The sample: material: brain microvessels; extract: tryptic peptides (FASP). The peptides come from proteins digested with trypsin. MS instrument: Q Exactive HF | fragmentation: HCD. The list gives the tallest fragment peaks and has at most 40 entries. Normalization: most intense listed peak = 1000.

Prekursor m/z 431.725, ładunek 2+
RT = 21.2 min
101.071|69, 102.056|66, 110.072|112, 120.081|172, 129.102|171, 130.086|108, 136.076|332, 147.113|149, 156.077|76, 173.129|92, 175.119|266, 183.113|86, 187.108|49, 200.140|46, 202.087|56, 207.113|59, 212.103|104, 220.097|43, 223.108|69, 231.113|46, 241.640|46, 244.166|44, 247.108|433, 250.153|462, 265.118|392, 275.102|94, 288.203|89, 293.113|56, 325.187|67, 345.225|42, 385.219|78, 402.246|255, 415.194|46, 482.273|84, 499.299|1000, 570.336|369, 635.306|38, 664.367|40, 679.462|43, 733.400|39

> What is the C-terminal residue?
R (arginine).

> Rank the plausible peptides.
{"EYAPNLR": "firm"}

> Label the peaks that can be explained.
102.06 is a1; 136.08 is Imm-Y; 175.12 is y1; 212.10 is internal PN; 241.64 is y4-17^2+; 250.15 is y4^2+; 265.12 is a2; 275.10 is b2-18; 288.20 is y2; 293.11 is b2; 325.19 is internal PNL; 385.22 is y3-17; 402.25 is y3; 482.27 is y4-17; 499.30 is y4; 570.34 is y5; 733.40 is y6